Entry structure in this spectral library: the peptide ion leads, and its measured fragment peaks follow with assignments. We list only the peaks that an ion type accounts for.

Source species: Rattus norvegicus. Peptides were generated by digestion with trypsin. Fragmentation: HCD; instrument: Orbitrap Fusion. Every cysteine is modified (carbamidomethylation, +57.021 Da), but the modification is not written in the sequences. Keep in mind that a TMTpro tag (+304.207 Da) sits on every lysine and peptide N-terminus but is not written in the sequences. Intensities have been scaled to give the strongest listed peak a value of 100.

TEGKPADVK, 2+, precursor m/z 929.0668
305.215	72	intact tag
378.268	6	a1
406.262	17	b1
451.320	68	y1
512.818	6	b4 2+
535.305	25	b2
550.389	72	y2
592.326	13	b3
619.374	7	EGK internal
654.376	25	b7 2+
661.919	7	y7 2+
665.416	14	y3
703.910	6	b8 2+
833.505	100	y5
920.060	11	prec-H2O 2+
996.632	32	a4
1024.627	77	b4
1192.717	9	b6
1307.745	46	b7
1322.829	16	y7
1406.817	10	b8
Estimated confidence: 0.99

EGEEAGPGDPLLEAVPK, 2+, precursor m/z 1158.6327
183.149	5	PL-CO internal
211.144	4	PL internal
243.134	2	LE internal
270.108	6	PGD internal
305.214	9	intact tag
314.171	2	LEA internal
324.228	4	PLL internal
327.130	7	GPGD internal
406.262	2	a1
434.257	12	b1
451.320	9	y1
453.271	5	PLLE internal
480.245	2	PGDPL internal
491.278	2	b2
524.307	5	PLLEA internal
548.372	100	y2
592.326	3	a3
620.321	10	b3
623.376	2	PLLEAV internal
647.441	8	y3
718.478	4	y4
721.368	4	a4
749.363	16	b4
792.405	3	a5
793.408	3	a5 iso1
802.390	1	b5-H2O
820.400	15	b5
847.520	2	y5
859.411	2	b6-H2O
877.421	14	b6
960.604	1	y6
961.608	1	y6 iso1
1031.496	3	b8
1128.511	2	b9-H2O
1146.522	23	b9
1170.742	3	y8
1171.743	3	y8 iso1
1356.659	2	b11
1357.662	3	b11 iso1
Estimated confidence: 0.99